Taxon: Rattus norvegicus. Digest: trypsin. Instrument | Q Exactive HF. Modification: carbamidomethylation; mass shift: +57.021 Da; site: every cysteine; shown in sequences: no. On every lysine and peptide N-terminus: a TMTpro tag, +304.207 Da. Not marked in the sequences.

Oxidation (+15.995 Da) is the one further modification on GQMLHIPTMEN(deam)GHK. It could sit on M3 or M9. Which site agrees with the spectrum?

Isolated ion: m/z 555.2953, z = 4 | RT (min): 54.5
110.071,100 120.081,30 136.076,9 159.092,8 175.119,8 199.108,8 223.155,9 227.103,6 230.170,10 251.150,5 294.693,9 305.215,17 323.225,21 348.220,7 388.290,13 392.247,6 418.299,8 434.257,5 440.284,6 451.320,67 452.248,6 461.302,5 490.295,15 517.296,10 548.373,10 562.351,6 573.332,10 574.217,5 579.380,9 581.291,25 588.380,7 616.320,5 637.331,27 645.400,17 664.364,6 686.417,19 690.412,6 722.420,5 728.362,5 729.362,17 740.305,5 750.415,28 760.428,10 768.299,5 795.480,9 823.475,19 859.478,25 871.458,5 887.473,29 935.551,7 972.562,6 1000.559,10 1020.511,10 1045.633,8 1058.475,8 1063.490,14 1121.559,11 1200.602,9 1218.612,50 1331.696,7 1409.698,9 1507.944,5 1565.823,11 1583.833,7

Judged by b4 at 750.415, b5 at 887.473 and y8 at 1218.612, the fit is to M3 and not to M9. The site is M3, and the peptide is written GQM(ox)LHIPTMEN(deam)GHK.

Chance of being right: 99%
Assignments: 110.071 [H immonium], 199.108 [int. PT], 223.155 [int. LH-CO], 251.150 [int. LH], 294.693 [y2²⁺], 305.215 [tag ion], 451.320 [y1], 490.295 [b2], 573.332 [b3-CH4SO], 574.217 [int. PTMEN(deam)], 588.380 [y2], 637.331 [b3], 645.400 [y3], 686.417 [b4-CH4SO], 722.420 [a4], 750.415 [b4], 760.428 [y4], 823.475 [b5-CH4SO], 859.478 [a5], 871.458 [y5-H2O], 887.473 [b5], 972.562 [a6], 1000.559 [b6], 1020.511 [y6], 1121.559 [y7], 1200.602 [y8-H2O], 1218.612 [y8], 1331.696 [y9]